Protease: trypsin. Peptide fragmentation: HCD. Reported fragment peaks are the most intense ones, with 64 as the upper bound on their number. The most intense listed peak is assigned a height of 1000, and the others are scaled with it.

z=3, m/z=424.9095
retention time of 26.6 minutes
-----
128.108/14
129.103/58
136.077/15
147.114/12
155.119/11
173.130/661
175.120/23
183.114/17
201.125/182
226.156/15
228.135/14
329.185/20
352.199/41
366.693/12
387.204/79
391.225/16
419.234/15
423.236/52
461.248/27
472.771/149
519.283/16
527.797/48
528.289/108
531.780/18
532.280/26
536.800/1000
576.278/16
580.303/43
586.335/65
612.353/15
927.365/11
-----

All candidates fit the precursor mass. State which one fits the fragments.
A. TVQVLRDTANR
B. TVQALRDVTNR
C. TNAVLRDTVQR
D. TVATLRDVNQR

Selected: A, TVQVLRDTANR. Per candidate, the matched b and y ions number 10 for A, 6 for B, 2 for C and 4 for D.

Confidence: 99%
What each peak is: a2 (173.130), y1 (175.120), b2-18 (183.114), b2 (201.125), VQ internal (228.135), b3 (329.185), y6(2+) (366.693), y10(3+) (391.225), parent-17(3+) (419.234), y7(2+) (423.236), y4 (461.248), y8(2+) (472.771), y9-18(2+) (527.797), y9-17(2+) (528.289), y9(2+) (536.800), y5 (576.278), y10(2+) (586.335)